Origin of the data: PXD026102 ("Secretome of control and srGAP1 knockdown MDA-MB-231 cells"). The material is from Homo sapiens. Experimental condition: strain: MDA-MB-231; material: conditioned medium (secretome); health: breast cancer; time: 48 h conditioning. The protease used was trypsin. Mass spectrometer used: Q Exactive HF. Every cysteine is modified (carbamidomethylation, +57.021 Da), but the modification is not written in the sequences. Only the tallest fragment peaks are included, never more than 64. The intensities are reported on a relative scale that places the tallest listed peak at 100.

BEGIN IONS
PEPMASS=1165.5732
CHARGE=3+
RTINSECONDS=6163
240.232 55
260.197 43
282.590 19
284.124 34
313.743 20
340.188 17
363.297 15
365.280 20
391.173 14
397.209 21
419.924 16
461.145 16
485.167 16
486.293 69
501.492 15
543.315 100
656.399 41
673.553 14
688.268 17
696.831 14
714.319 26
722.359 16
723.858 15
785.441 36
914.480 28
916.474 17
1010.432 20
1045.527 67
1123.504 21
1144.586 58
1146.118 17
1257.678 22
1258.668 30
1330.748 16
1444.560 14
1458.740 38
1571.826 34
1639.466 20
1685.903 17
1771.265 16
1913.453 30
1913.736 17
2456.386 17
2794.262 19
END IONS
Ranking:
1) ELYGTWEMLCGNEVQILSNLVMEELGPELK 0.90
Molecular formula: C154H244N36O50S3 | Monoisotopic mass: 3493.6819 Da | Error: +4.5 ppm | Organism: Homo sapiens | Precursor neutral mass: 3493.698 Da
Ions assigned: 260.197 = y2 | 284.124 = internal GPE | 340.188 = internal PEL | 397.209 = internal ELGP | 461.145 = internal CGNE | 486.293 = y4 | 543.315 = y5 | 656.399 = y6 | 785.441 = y7 | 914.480 = y8 | 1010.432 = b8 | 1045.527 = y9 | 1123.504 = b9 | 1144.586 = y10 | 1257.678 = y11 | 1458.740 = y13 | 1571.826 = y14